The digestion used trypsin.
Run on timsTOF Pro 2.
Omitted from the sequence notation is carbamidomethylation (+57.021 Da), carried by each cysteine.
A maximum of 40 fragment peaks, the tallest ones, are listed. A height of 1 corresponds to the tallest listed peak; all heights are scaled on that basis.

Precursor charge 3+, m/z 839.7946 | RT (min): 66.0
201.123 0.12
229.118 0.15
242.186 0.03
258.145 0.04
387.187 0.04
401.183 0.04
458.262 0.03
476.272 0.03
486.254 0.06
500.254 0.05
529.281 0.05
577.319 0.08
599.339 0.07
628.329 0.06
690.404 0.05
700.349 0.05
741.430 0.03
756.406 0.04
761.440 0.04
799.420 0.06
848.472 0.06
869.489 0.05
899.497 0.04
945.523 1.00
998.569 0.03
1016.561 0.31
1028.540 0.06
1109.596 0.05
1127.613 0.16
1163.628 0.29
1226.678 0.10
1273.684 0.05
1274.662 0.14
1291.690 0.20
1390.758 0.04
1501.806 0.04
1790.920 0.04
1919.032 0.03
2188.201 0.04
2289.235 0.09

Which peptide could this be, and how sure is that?
VETGVLKPGM[Oxidation]VVQFAPSAITTEVK [0.95]

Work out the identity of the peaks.
m/z 201.123: a2
m/z 229.118: b2
m/z 242.186: LK internal
m/z 258.145: TGV internal
m/z 387.187: b4
m/z 401.183: PGM[Oxidation]V internal
m/z 458.262: y4-H2O
m/z 476.272: y4
m/z 486.254: b5
m/z 500.254: PGM[Oxidation]VV internal
m/z 577.319: y5
m/z 599.339: b6
m/z 690.404: y6
m/z 761.440: y7
m/z 848.472: y8
m/z 945.523: y9
m/z 1016.561: y10
m/z 1028.540: b10
m/z 1109.596: b11-H2O
m/z 1127.613: b11
m/z 1163.628: y11
m/z 1226.678: b12
m/z 1273.684: y12-H2O
m/z 1274.662: y12-NH3
m/z 1291.690: y12
m/z 1390.758: y13
m/z 1501.806: b14
m/z 1790.920: y17
m/z 1919.032: y18
m/z 2188.201: y21
m/z 2289.235: y22

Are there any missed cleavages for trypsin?
Missed sites: 0.

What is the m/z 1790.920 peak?
m/z 1790.920 corresponds to y17, i.e. the last 17 residues (PGMVVQFAPSAITTEVK), charge 1+.

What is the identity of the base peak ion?
The peak at m/z 945.523 is the ion y9, which here means the last 9 residues (PSAITTEVK), charge 1+.

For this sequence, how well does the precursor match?
The calculated m/z equals 839.7926; accordingly, the error equals +2.4 ppm.